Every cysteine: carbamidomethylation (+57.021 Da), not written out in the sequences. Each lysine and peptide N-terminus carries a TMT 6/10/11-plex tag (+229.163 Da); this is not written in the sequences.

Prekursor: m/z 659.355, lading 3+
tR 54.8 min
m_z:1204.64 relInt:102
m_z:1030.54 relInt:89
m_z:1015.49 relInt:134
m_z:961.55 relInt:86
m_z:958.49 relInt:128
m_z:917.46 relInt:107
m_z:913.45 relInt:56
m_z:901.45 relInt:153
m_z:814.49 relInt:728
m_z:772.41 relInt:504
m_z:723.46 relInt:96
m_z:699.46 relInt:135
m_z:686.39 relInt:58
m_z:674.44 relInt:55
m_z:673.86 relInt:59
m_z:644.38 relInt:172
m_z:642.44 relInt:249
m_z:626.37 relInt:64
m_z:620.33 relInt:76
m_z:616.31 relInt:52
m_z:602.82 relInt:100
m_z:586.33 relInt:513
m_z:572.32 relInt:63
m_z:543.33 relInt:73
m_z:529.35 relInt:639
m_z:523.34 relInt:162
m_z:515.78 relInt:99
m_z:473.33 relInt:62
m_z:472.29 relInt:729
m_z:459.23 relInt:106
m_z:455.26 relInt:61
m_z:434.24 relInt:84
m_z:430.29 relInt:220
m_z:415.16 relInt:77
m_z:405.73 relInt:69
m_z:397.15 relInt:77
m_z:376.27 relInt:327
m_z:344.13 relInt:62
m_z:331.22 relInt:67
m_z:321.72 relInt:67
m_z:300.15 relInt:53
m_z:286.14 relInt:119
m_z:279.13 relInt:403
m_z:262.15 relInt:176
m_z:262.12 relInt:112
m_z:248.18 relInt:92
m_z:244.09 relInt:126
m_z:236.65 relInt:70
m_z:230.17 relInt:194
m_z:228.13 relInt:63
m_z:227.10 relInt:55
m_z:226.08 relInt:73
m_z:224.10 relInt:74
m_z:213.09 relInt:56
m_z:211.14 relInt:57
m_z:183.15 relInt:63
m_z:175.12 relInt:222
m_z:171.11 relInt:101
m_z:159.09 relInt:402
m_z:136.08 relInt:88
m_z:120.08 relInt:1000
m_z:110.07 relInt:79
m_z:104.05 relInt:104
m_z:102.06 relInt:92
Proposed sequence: TVVLGDFNEWNPLSR
Confidence in the match: 99%
PTMs: only the fixed ones; Molecular formula: C87[13C]4H139N22[15N]O26; Intensity explained: 68%; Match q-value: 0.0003
What each peak is: 102.06 -> E immonium, 120.08 -> F immonium, 159.09 -> W immonium, 171.11 -> int. LG, 175.12 -> y1, 183.15 -> int. PL-28, 211.14 -> int. PL, 226.08 -> int. NE-18, 228.13 -> y4-17^2, 230.17 -> tag ion, 236.65 -> y4^2, 244.09 -> int. NE, 262.12 -> int. FN, 262.15 -> y2, 286.14 -> int. LGD, 331.22 -> b1, 430.29 -> b2, 455.26 -> y4-17, 472.29 -> y4, 529.35 -> b3, 586.33 -> y5, 642.44 -> b4, 699.46 -> b5, 772.41 -> y6, 814.49 -> b6, 901.45 -> y7, 961.55 -> b7, 1015.49 -> y8, 1204.64 -> b9

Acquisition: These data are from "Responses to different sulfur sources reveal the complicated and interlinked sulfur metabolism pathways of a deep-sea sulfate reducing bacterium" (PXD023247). The material is from Oceanidesulfovibrio marinus. The sample: run type: fraction series; strain: CS1; material: cells. The peptides result from digestion with trypsin. The fragmentation method was HCD, and the measurements were made on Q Exactive Plus.